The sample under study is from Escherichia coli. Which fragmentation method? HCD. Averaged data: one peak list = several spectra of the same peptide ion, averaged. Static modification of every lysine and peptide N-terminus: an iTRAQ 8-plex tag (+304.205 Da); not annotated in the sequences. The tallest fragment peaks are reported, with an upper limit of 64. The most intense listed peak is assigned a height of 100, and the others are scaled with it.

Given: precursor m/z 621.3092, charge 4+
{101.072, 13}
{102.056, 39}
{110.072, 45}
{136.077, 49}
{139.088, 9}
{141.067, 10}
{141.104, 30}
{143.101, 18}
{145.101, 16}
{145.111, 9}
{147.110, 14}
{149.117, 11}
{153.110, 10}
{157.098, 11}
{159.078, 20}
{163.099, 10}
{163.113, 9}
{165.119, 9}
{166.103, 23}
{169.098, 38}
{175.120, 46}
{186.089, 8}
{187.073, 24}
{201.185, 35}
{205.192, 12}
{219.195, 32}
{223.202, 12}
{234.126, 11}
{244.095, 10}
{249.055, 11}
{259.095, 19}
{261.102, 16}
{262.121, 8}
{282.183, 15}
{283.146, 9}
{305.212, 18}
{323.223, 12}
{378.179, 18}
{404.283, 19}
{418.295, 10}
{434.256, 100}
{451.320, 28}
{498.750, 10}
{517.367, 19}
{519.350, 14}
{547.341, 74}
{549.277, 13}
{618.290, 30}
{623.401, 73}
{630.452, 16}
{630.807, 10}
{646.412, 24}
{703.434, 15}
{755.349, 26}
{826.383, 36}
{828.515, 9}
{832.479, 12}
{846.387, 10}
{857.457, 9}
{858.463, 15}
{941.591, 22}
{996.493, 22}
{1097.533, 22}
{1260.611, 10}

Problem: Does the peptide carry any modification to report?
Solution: Modifications to report: none.

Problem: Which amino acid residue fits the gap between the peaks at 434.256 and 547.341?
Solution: Observed difference: 113.085. Matching residue: leucine or isoleucine (L/I). Residue mass: 113.084.

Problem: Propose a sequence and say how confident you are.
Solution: ELVGEENFYTGIAHGEQER (prob. 99%)

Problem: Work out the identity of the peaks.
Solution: 101.072 = immonium Q; 102.056 = immonium E; 110.072 = immonium H; 136.077 = immonium Y; 141.067 = int. TG-H2O; 157.098 = int. VG; 159.078 = int. TG; 175.120 = y1; 187.073 = int. GE; 234.126 = int. NF-CO; 244.095 = int. EN; 259.095 = int. EE; 262.121 = int. NF; 305.212 = tag ion; 378.179 = y6++; 434.256 = b1; 498.750 = y9++; 519.350 = a2; 547.341 = b2; 549.277 = y10++; 618.290 = y5; 630.807 = y11++; 646.412 = b3; 703.434 = b4; 755.349 = y6; 826.383 = y7; 832.479 = b5; 996.493 = y9; 1097.533 = y10; 1260.611 = y11

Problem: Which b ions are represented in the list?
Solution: b1, b2, b3, b4 and b5.

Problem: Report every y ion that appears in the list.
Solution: y1, y5, y6, y7, y9, y10 and y11.

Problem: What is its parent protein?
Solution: NADH-quinone oxidoreductase subunit G (nuoG, P33602), residues 330 to 348.